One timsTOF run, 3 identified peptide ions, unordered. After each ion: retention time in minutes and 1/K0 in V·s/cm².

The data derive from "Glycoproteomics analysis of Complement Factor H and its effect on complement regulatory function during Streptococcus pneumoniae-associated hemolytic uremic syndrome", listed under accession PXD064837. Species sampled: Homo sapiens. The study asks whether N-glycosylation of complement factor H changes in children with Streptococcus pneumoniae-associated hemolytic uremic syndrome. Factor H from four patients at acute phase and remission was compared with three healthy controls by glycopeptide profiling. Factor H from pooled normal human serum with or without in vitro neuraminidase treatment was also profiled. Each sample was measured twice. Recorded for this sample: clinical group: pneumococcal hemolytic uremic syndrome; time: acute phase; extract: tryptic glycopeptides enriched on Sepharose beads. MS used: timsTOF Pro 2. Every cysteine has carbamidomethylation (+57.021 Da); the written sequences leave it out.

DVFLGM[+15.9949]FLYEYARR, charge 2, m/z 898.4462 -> 1/K0 1.164, RT 18.9 min
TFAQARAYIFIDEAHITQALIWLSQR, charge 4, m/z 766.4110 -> 1/K0 1.011, RT 23.9 min
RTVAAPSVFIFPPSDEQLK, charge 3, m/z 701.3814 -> 1/K0 0.877, RT 16.1 min